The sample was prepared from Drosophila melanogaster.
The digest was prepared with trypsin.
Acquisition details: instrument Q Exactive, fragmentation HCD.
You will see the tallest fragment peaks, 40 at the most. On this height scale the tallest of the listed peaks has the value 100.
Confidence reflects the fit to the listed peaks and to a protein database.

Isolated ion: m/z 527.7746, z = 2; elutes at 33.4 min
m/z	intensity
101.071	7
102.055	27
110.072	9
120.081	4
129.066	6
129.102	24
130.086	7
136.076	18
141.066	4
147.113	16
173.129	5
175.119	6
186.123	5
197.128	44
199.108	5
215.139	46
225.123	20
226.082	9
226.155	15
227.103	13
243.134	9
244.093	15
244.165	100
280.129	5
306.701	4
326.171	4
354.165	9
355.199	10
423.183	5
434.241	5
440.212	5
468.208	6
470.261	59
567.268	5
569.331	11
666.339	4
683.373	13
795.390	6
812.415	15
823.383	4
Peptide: ELENVPEPK
Confidence: 99%
Modified residues: none
Calculated monoisotopic mass: 1053.5342 Da
Precursor error: +0.4 ppm
Share of listed intensity explained: 84%
Measured neutral mass: 1053.535 Da
Peak assignments: 244.165 is y2, 470.261 is y4, 215.139 is a2, 197.128 is int(VP), 102.055 is a1, 129.102 is y1-18, 225.123 is b2-18, 147.113 is y1, 812.415 is y7, 226.155 is y2-18, 244.093 is int(EN), 683.373 is y6, 227.103 is int(PE), 569.331 is y5, 355.199 is y3-18, 226.082 is int(EN-18), 354.165 is b3-18, 243.134 is b2, 130.086 is y1-17, 795.390 is y7-17, 468.208 is b4-18, 199.108 is int(PE-28), 440.212 is int(ENVP), 666.339 is y6-17, 326.171 is int(VPE)